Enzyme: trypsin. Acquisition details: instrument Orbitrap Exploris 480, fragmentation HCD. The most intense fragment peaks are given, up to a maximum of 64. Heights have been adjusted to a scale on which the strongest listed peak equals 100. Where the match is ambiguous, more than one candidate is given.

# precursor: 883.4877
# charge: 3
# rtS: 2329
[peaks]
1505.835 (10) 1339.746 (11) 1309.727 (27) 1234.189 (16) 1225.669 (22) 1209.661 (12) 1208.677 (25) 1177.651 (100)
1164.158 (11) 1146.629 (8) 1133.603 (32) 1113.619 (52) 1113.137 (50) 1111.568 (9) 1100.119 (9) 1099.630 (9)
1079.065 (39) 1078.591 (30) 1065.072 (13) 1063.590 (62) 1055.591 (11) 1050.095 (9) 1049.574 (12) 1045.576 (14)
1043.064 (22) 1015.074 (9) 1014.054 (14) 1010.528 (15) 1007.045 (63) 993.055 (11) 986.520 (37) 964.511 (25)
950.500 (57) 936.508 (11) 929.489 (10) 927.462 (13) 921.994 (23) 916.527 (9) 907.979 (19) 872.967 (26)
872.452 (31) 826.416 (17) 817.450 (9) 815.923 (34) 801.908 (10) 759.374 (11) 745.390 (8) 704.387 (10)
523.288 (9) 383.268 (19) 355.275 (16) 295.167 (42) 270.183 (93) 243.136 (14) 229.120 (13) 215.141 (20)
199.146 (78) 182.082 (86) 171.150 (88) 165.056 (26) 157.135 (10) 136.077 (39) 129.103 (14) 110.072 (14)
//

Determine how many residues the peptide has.
23 residues long.

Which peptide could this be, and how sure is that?
VVALPTRDQIDTPVQEHLIVELY (very high, 99%)

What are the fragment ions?
b21^2 at 1177.651, b3 at 270.183, a2 at 171.150, y1 at 182.082, b2 at 199.146, b18^2 at 1007.045, b19^2 at 1063.590, b17^2 at 950.500, b20^2 at 1113.137, y2 at 295.167, imm. Y at 136.077, y19^2 at 1133.603, b12 at 1309.727, b16-H2O^2 at 872.967, b11 at 1208.677, y21^2 at 1225.669, internal-EL-CO at 215.141, b4 at 383.268, a4 at 355.275, b22^2 at 1234.189, internal-EL at 243.136, imm. H at 110.072, internal-ID at 229.120, y11 at 1339.746, b14 at 1505.835, y4 at 523.288, b15^2 at 817.450

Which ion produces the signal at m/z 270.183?
The ion b3 gives the peak at m/z 270.183; it corresponds to the first 3 residues (VVA), charge 1+.

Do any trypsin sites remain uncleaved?
1 skipped, after R7.

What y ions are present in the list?
y1, y2, y4, y11, y19 and y21.